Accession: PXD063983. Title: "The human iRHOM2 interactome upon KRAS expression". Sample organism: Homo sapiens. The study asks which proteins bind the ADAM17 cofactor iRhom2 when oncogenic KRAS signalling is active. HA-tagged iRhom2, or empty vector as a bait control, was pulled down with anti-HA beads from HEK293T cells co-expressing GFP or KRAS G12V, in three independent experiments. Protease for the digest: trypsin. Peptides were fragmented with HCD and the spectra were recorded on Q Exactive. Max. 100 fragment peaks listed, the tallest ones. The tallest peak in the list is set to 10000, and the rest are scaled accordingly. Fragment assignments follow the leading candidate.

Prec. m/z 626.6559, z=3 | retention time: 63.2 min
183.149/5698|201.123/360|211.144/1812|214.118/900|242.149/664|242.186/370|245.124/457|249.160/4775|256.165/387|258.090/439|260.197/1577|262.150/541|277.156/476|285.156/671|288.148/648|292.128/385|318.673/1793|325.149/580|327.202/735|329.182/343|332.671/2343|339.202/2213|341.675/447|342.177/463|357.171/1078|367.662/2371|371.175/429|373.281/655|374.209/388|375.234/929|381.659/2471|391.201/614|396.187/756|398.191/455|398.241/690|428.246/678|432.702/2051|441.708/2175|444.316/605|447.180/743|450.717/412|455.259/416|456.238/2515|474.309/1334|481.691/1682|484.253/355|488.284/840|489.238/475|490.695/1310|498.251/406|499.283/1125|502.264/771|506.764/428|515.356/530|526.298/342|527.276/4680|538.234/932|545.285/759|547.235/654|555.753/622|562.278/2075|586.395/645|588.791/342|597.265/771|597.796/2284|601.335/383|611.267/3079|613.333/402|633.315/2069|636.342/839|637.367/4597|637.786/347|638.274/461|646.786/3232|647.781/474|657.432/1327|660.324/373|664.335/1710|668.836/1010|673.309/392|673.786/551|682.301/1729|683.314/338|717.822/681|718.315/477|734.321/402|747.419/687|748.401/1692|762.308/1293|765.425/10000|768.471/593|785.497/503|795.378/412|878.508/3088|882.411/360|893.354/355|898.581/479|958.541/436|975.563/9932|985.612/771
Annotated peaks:
ion	m/z
y2+	260.197
y3+	373.281
y4+	444.316
y5+	515.356
y6+	586.395
y7+	657.432
y8+	785.497
y9+	898.581
y10+	985.612
b2+	288.148
b6+	762.308
b6++	381.659
b7+	893.354
b7++	447.180
b8++	490.695
b9++	547.235
b10++	611.267
b11++	646.786
b12++	682.301
b13++	717.822
y2-H2O+	242.186
y8-NH3+	768.471
b3-H3PO4+	357.171
b4-H3PO4+	456.238
b5-H3PO4+	527.276
b6-H3PO4+	664.335
b6-H3PO4++	332.671
b7-H3PO4+	795.378
b7-H3PO4++	398.191
b8-H3PO4+	882.411
b8-H3PO4++	441.708
b8-H2O++	481.691
b9-H3PO4++	498.251
b9-H2O++	538.234
b10-H3PO4++	562.278
b11-H3PO4++	597.796
b11-H2O++	637.786
b11-NH3++	638.274
b12-H3PO4++	633.315
b12-H2O++	673.309
b12-NH3++	673.786
b13-H3PO4++	668.836
a6+	734.321
internal SL	201.123
internal AAA	214.118
internal LQ	242.149
internal AAL	256.165
internal AAAA	285.156
internal AAAL	327.202
internal SLQ	329.182
internal QAAA	342.177
Best candidate: RMS[+79.9663]VAHMSLQAAAALLK
Certainty: 0.98
Other contenders: none
Mods: phosphorylation on S3
Precursor error: +2.2 ppm
Backbone bonds with an ion: 11 of 16
Source protein: Inactive rhomboid protein 2 (RHBDF2, Q6PJF5)
Order not shown by the fragments: R1-M2, S3-H6, L16-K17